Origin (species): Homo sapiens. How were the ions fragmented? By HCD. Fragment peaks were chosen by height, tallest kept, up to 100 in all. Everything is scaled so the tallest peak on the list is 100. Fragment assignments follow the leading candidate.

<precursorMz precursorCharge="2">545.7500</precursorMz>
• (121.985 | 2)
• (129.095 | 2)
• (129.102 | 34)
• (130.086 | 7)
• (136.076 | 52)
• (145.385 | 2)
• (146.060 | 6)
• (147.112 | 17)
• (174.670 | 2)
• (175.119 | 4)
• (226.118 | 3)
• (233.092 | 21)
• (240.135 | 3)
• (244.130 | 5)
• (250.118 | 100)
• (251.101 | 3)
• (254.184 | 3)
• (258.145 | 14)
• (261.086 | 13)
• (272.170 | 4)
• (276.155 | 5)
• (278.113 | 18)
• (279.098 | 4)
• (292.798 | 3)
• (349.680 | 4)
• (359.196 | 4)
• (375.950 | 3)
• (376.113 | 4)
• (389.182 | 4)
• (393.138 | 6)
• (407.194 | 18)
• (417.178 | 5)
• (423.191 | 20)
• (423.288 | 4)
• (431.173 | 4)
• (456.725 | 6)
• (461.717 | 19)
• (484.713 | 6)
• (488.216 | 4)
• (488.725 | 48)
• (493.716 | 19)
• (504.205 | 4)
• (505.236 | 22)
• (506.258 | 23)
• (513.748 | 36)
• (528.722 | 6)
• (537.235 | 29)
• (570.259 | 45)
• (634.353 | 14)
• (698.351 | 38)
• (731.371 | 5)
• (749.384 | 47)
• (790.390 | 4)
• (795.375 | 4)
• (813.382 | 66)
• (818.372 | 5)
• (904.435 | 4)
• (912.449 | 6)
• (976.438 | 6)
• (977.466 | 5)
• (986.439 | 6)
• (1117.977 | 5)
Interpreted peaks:
129.102	y1-H2O
130.086	y1-NH3
136.076	imm Y
147.112	y1
244.130	int. DK
250.118	a2
251.101	int. YD-CO
258.145	y2-H2O
261.086	b2-NH3
276.155	y2
278.113	b2
279.098	int. YD
349.680	y5++
376.113	b3-NH3
393.138	b3
407.194	y6++
423.191	y3
456.725	y7-CH4SO++
488.725	y7++
504.205	b4-NH3
506.258	y4-CH4SO
513.748	precursor-CH4SO++
537.235	precursor-NH3++
570.259	y4
634.353	y5-CH4SO
698.351	y5
749.384	y6-CH4SO
795.375	y6-H2O
813.382	y6
912.449	y7-CH4SO
976.438	y7
First choice: NYDKFM[Oxidation]EK, probability 0.99
Mods: oxidation on M6 | Molecular formula: C48H71N11O16S | Calculated mass: 1089.4801 Da | Error: +4.9 ppm | Source protein: Fatty acid-binding protein, intestinal (FABP2, P12104) | Protein positions: 14-21 | Taxon: Homo sapiens | Precursor neutral mass: 1089.485 Da | Residues whose order the peaks leave open: none